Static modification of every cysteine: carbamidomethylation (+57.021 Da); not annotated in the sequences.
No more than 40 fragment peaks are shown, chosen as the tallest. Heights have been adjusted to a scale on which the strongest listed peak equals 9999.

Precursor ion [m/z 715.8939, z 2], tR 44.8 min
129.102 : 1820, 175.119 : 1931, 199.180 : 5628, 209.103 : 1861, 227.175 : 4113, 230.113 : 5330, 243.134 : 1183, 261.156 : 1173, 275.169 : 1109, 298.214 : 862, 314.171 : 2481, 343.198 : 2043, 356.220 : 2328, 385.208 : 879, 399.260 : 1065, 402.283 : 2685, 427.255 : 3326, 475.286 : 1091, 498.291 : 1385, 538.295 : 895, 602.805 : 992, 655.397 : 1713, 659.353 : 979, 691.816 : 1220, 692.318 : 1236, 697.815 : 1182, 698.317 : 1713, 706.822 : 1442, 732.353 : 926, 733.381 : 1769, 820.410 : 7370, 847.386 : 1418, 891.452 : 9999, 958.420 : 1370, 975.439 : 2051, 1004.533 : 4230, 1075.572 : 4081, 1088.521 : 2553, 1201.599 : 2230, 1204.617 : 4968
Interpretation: ILEALASSEDVRK
Reliability: 99%
Theoretical neutral mass: 1429.7777 Da; Share of listed intensity explained: 65%; Backbone bonds with an ion: 8 of 12; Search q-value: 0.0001; Protein match: Leucyl-cystinyl aminopeptidase (LNPEP, Q9UIQ6); Protein's organism: Homo sapiens; Neutral mass: 1429.773 Da
Interpreted peaks:
- y3, 402.283
- y6, 733.381
- y7, 820.410
- y8, 891.452
- y9, 1004.533
- y10, 1075.572
- y10(2+), 538.295
- y11, 1204.617
- y11(2+), 602.805
- y12(2+), 659.353
- b2, 227.175
- b3, 356.220
- b4, 427.255
- y1-H2O, 129.102
- a2, 199.180
- a4, 399.260
- internal-LE, 243.134
- internal-LEA, 314.171
- internal-ALAS, 343.198
- internal-EALA, 385.208

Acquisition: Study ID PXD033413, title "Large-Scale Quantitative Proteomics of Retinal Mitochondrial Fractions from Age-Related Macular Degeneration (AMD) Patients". The sample comes from Homo sapiens. The sample: material: retinal pigment epithelium, organelle-enriched fraction; clinical group: no AMD (Minnesota Grading System stage 1). Proteolytic enzyme: trypsin. Data acquired on Orbitrap Fusion Lumos.